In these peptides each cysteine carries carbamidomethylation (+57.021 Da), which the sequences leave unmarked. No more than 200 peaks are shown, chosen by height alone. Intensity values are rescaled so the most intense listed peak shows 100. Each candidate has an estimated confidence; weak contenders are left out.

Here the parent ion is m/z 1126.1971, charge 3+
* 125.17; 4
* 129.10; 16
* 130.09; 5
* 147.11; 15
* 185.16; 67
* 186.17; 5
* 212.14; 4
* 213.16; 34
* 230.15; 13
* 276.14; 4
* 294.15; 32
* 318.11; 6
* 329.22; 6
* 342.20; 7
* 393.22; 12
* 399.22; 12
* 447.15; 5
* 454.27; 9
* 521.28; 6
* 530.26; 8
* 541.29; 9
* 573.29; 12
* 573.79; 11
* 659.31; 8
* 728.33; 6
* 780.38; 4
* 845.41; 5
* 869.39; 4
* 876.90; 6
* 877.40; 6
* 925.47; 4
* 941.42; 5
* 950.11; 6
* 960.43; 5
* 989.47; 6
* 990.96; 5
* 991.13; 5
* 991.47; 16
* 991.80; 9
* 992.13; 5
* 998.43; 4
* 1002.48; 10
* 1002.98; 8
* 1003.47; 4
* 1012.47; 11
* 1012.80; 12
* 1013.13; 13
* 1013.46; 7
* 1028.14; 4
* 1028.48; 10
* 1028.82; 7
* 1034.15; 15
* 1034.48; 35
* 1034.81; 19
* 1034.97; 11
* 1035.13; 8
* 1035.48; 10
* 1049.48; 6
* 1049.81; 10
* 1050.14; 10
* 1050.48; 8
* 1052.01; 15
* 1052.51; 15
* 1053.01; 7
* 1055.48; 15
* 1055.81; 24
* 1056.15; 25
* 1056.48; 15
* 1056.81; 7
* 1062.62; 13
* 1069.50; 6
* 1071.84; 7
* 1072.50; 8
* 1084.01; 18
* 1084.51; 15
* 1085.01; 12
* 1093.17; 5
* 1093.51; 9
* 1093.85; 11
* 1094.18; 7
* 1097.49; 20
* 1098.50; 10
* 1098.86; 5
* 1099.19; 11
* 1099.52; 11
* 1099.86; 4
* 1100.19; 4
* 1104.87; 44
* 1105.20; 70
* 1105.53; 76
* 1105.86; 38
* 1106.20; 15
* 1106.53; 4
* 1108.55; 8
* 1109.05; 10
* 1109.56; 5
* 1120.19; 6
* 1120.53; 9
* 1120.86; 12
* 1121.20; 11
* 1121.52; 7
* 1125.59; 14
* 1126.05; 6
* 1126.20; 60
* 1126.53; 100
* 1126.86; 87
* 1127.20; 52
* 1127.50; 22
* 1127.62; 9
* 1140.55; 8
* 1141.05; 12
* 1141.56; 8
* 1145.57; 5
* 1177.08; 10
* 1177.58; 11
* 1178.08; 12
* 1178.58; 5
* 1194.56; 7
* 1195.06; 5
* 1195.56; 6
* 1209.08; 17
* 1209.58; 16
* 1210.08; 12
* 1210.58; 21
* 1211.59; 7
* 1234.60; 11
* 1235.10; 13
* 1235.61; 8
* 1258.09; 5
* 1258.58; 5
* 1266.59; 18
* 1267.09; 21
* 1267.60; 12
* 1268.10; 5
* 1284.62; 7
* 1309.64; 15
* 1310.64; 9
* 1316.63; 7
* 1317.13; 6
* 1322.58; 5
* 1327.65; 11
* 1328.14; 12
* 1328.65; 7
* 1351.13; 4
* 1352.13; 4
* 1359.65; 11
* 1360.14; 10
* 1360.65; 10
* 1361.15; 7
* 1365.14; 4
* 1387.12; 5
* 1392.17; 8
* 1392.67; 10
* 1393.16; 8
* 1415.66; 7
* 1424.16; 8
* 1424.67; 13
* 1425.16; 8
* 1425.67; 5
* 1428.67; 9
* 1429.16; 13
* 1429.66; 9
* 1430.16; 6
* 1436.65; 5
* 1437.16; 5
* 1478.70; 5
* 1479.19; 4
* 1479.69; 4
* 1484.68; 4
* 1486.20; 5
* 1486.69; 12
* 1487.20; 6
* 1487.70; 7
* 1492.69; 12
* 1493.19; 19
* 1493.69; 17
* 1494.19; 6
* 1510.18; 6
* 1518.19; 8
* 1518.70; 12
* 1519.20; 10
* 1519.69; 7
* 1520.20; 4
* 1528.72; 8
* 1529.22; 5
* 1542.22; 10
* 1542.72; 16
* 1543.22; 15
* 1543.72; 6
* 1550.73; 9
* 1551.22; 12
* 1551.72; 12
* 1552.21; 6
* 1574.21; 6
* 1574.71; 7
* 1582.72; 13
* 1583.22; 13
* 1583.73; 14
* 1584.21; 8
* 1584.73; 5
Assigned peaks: 147.11 y1, 294.15 y2, 393.22 y3, 521.28 y4, 989.47 y8, 1145.57 y9, 573.29 y9++, 876.90 y14++, 941.42 y15++, 990.96 y16++, 1034.48 y17++, 1084.01 y18++, 1140.55 y19++, 1209.08 y20++, 1266.59 y21++, 1359.65 y23++, 1424.16 y24++, 1518.19 y26++, 1012.47 y26+++, 1582.72 y27++, 1055.48 y27+++, 1093.17 y28+++, 213.16 b2, 342.20 b3, 399.22 b4, 530.26 b5, 659.31 b6, 845.41 b8, 960.43 b9, 1097.49 b10, 1210.58 b11, 1309.64 b12, 1194.56 b21++, 1428.67 b25++, 1492.69 b26++, 1542.22 b27++, 129.10 y1-H2O, 130.09 y1-NH3, 230.15 y2-CH4SO, 276.14 y2-H2O, 329.22 y3-CH4SO, 925.47 y8-CH4SO, 541.29 y9-CH4SO++, 1002.48 y17-CH4SO++, 1052.01 y18-CH4SO++, 1108.55 y19-CH4SO++, 1177.08 y20-CH4SO++, 1234.60 y21-CH4SO++, 1258.09 y21-NH3++, 1327.65 y23-CH4SO++, 1351.13 y23-NH3++, 1392.17 y24-CH4SO++, 1415.66 y24-NH3++, 1486.20 y26-CH4SO++, 1550.73 y27-CH4SO++, 1574.21 y27-NH3++, 728.33 b7-H2O, 185.16 a2, 1069.50 a10, 1104.87 prec-CH4SO+++, 1120.19 prec-H2O+++, 1126.20 prec+++, 318.11 int(EGM), 447.15 int(EGME), 186.17 a2 13C, 573.79 y9++ 13C, 877.40 y14++ 13C, 1002.98 y17-CH4SO++ 13C, 1003.47 y17-CH4SO++ 13C2, 1012.80 y26+++ 13C, 1013.13 y26+++ 13C2, 1013.46 y26+++ 13C3, 1052.51 y18-CH4SO++ 13C, 1053.01 y18-CH4SO++ 13C2, 1055.81 y27+++ 13C, 1056.15 y27+++ 13C2, 1056.48 y27+++ 13C3, 1084.51 y18++ 13C, 1085.01 y18++ 13C2, 1093.51 y28+++ 13C, 1093.85 y28+++ 13C2, 1094.18 y28+++ 13C3, 1098.50 b10 13C, 1105.20 prec-CH4SO+++ 13C, 1105.53 prec-CH4SO+++ 13C2, 1105.86 prec-CH4SO+++ 13C3, 1109.05 y19-CH4SO++ 13C, 1109.56 y19-CH4SO++ 13C2, 1120.53 prec-H2O+++ 13C, 1120.86 prec-H2O+++ 13C2, 1121.20 prec-H2O+++ 13C3, 1126.53 prec+++ 13C, 1126.86 prec+++ 13C2, 1127.20 prec+++ 13C3, 1141.05 y19++ 13C, 1141.56 y19++ 13C2, 1177.58 y20-CH4SO++ 13C, 1178.08 y20-CH4SO++ 13C2, 1178.58 y20-CH4SO++ 13C3, 1195.06 b21++ 13C, 1195.56 b21++ 13C2, 1209.58 y20++ 13C, 1210.08 y20++ 13C2, 1211.59 b11 13C, 1235.10 y21-CH4SO++ 13C, 1235.61 y21-CH4SO++ 13C2, 1267.09 y21++ 13C, 1267.60 y21++ 13C2, 1268.10 y21++ 13C3, 1310.64 b12 13C, 1328.14 y23-CH4SO++ 13C, 1328.65 y23-CH4SO++ 13C2, 1360.14 y23++ 13C, 1360.65 y23++ 13C2, 1361.15 y23++ 13C3, 1392.67 y24-CH4SO++ 13C, 1393.16 y24-CH4SO++ 13C2, 1424.67 y24++ 13C, 1425.16 y24++ 13C2, 1425.67 y24++ 13C3, 1429.16 b25++ 13C, 1429.66 b25++ 13C2, 1430.16 b25++ 13C3, 1486.69 y26-CH4SO++ 13C, 1487.20 y26-CH4SO++ 13C2, 1487.70 y26-CH4SO++ 13C3, 1493.19 b26++ 13C, 1493.69 b26++ 13C2, 1494.19 b26++ 13C3, 1518.70 y26++ 13C, 1519.20 y26++ 13C2, 1519.69 y26++ 13C3, 1542.72 b27++ 13C, 1543.22 b27++ 13C2, 1543.72 b27++ 13C3, 1551.22 y27-CH4SO++ 13C, 1551.72 y27-CH4SO++ 13C2, 1574.71 y27-NH3++ 13C, 1583.22 y27++ 13C, 1583.73 y27++ 13C2
Best hit: VIEGMESVDHIVSVESNYQDRPNQEQVM(ox)K
P(correct): 99%
Molecular formula: C141H226N40O52S2 | Calculated mass: 3375.5711 Da | Bond coverage: 20 of 28 | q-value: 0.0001 | Precursor neutral mass: 3375.569 Da | Order taken from the database: S7-V8, S16-D20, P22-E25

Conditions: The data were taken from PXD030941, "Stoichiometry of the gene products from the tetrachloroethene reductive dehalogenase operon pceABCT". Taxonomy: Dehalobacter restrictus. The peptides come from proteins digested with trypsin. The mass spectrometer used was Orbitrap Exploris 480, with HCD as the fragmentation method.